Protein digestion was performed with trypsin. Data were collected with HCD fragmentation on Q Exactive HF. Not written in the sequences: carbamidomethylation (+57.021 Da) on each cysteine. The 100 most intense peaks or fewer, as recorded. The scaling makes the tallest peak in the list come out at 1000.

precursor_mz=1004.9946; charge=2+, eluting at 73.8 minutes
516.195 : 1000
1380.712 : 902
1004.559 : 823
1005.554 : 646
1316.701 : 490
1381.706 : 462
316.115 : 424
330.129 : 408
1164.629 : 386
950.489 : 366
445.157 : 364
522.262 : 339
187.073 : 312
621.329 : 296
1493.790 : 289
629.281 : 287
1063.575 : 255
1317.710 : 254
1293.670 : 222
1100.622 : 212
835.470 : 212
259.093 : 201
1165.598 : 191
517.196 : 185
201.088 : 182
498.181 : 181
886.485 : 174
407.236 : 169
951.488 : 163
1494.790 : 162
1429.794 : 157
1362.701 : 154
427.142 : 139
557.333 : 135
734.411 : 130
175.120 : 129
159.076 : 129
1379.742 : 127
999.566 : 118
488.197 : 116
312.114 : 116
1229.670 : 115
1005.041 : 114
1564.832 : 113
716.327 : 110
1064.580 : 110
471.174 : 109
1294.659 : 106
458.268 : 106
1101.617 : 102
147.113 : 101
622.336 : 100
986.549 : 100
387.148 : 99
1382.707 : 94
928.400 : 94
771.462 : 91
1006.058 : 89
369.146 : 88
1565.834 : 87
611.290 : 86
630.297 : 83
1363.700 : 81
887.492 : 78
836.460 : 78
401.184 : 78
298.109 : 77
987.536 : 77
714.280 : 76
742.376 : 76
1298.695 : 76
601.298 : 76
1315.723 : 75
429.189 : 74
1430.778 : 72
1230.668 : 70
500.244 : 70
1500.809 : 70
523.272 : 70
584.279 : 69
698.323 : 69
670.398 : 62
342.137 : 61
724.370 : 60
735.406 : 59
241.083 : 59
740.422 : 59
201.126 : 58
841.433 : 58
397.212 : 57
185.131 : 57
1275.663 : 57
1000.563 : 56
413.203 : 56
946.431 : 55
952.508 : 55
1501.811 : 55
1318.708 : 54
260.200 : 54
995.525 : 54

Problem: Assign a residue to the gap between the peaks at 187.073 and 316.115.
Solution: The difference is 129.042, which corresponds to glutamate (E), residue mass 129.043.

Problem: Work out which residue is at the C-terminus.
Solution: That is lysine (K).

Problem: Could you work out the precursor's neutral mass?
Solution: Subtract 1.00728 from the m/z and multiply the result by 2: 2007.975 Da.

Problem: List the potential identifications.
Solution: DAEEAISQ[+0.9840]TIDTIVDM[+15.9949]IK
How sure: 99%

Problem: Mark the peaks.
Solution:
mz,ion
147.113,y1
159.076,a2
185.131,internal AI
187.073,b2
201.088,internal AE
201.126,internal IS
241.083,internal EE-H2O
259.093,internal EE
260.200,y2
298.109,b3-H2O
316.115,b3
330.129,internal AEE
407.236,y3
427.142,b4-H2O
445.157,b4
498.181,b5-H2O
516.195,b5
517.196,b5 isotope
522.262,y4
557.333,y5-CH4SO
621.329,y5
622.336,y5 isotope
629.281,b6
734.411,y6
771.462,y7-CH4SO
835.470,y7
928.400,b9-H2O
950.489,y8
951.488,y8 isotope
1063.575,y9
1064.580,y9 isotope
1100.622,y10-CH4SO
1101.617,y10-CH4SO isotope
1164.629,y10
1229.670,y11-CH4SO
1230.668,y11-CH4SO isotope
1275.663,y11-H2O
1293.670,y11
1316.701,y12-CH4SO
1317.710,y12-CH4SO isotope
1318.708,y12-CH4SO 2nd isotope
1362.701,y12-H2O
1363.700,y12-H2O isotope
1380.712,y12
1381.706,y12 isotope
1382.707,y12 2nd isotope
1429.794,y13-CH4SO
1493.790,y13
1494.790,y13 isotope
1564.832,y14
1565.834,y14 isotope

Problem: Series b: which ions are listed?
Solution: b2, b3, b4, b5 and b6.

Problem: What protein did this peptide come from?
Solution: Collagen alpha-1(VI) chain (COL6A1, P12109), residues 223 to 240.